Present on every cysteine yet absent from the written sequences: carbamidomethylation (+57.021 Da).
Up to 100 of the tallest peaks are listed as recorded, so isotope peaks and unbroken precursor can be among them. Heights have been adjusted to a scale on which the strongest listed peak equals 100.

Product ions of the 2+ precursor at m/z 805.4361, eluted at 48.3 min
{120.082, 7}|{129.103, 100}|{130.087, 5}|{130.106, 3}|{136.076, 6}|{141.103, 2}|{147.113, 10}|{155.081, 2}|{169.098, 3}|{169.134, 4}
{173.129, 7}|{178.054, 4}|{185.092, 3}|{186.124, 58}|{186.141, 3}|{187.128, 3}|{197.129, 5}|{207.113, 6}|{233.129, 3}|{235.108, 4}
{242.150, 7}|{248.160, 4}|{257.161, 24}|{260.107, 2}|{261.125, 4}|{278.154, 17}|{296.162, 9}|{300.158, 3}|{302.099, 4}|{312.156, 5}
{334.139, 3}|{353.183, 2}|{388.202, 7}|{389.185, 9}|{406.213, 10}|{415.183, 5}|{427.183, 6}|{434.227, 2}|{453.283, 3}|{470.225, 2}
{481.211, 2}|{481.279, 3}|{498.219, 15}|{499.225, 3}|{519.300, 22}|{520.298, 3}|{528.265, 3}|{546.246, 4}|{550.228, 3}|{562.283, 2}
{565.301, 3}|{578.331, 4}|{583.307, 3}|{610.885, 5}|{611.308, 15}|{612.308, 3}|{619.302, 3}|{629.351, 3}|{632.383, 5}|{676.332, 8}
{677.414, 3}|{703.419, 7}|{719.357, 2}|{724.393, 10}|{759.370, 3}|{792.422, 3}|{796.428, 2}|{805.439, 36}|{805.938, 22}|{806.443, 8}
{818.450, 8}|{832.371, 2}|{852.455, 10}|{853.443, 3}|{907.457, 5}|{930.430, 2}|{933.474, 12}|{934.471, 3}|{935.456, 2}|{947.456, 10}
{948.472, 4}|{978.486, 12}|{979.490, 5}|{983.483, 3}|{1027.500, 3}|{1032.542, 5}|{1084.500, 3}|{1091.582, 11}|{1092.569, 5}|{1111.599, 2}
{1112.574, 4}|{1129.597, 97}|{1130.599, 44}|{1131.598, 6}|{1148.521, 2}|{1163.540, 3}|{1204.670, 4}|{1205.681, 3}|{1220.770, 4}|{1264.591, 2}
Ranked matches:
* [Gln->pyro-Glu]-QIAGKPVDDAILQMK (very high)
Formula: C71H120N18O22S
Calculated monoisotopic mass: 1608.8545 Da
Mass error: +1.9 ppm
Share of listed intensity explained: 80%
Backbone bonds with an ion: 12 of 14
Protein: Mitochondrial large ribosomal subunit (FUG_LOCUS179145, A0A2H3GLV3)
Protein positions: 182-196
Organism: Gibberella zeae
Order not shown by the fragments: Q1-A3
Assignments: 147.113 -> y1 | 278.154 -> y2 | 406.213 -> y3 | 519.300 -> y4 | 632.383 -> y5 | 703.419 -> y6 | 818.450 -> y7 | 933.474 -> y8 | 1032.542 -> y9 | 1129.597 -> y10 | 565.301 -> y10^2 | 629.351 -> y11^2 | 296.162 -> b3 | 353.183 -> b4 | 481.279 -> b5 | 578.331 -> b6 | 792.422 -> b8 | 907.457 -> b9 | 978.486 -> b10 | 1091.582 -> b11 | 1204.670 -> b12 | 129.103 -> y1-18 | 130.087 -> y1-17 | 261.125 -> y2-17 | 389.185 -> y3-17 | 1112.574 -> y10-17 | 207.113 -> b2-18 | 388.202 -> b8-17^2 | 197.129 -> a2 | 453.283 -> a5 | 796.428 -> prec-18^2 | 805.439 -> prec^2 | 186.124 -> int. GK | 242.150 -> int. LQ | 257.161 -> int. AGK | 260.107 -> int. QM | 300.158 -> int. DAI | 302.099 -> int. DDA | 312.156 -> int. PVD | 415.183 -> int. DDAI | 427.183 -> int. PVDD | 498.219 -> int. PVDDA | 611.308 -> int. PVDDAI | 130.106 -> y1-18 isotope | 187.128 -> int. GK isotope | 499.225 -> int. PVDDA isotope | 520.298 -> y4 isotope | 612.308 -> int. PVDDAI isotope | 805.938 -> prec^2 isotope | 806.443 -> prec^2 2nd isotope | 934.471 -> y8 isotope | 979.490 -> b10 isotope | 1130.599 -> y10 isotope | 1131.598 -> y10 2nd isotope | 1205.681 -> b12 isotope

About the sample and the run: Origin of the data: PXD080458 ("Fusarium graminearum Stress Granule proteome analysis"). The sample derives from Fusarium graminearum. The protein sample was treated with trypsin for digestion. Tandem mass spectra were obtained on Q Exactive.